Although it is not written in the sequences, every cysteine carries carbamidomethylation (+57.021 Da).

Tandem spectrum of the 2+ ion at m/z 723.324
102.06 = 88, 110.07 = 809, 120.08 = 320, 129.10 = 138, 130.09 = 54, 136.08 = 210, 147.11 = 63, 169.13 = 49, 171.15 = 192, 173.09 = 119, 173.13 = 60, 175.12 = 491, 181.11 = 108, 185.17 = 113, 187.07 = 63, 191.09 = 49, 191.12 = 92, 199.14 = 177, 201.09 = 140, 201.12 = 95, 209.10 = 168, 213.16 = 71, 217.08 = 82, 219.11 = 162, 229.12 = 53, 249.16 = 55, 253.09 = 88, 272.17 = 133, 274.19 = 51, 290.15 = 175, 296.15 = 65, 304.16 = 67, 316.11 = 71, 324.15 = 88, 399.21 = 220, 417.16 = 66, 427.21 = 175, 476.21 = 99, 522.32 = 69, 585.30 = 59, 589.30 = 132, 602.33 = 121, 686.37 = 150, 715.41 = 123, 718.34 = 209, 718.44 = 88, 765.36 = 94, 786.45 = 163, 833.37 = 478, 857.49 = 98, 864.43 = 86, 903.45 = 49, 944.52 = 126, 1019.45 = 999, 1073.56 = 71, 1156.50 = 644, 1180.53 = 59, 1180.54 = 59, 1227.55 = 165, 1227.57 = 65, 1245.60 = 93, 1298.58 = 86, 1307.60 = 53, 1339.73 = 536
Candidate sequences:
1. FAAHWDELGEDR: almost certain, 99%
Modified residues: none; Formula: C64H88N18O21; Bond coverage: 10 of 11; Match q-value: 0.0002; Organism: Streptomyces rimosus; Precursor neutral mass: 1444.633 Da; Residues whose order the peaks leave open: G9-E10
Identified fragments: y1 = 175.12, y4 = 476.21, y5 = 589.30, y6 = 718.34, y7 = 833.37, y8 = 1019.45, y10 = 1227.55, y11 = 1298.58, b2 = 219.11, b3 = 290.15, b4 = 427.21, b10 = 1156.50, a2 = 191.12, a4 = 399.21, internal AH-CO = 181.11, internal GE = 187.07, internal AH = 209.10, internal HW-CO = 296.15, internal HW = 324.15, imm(E) = 102.06, imm(H) = 110.07, imm(F) = 120.08

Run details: Organism(s): Streptomyces rimosus subsp. rimosus. Recorded for this sample: material: cells. Proteins were digested with trypsin. Run on Q Exactive HF. The peak lists were processed by MaxQuant, which moves fragments of known charge to their 1+ m/z.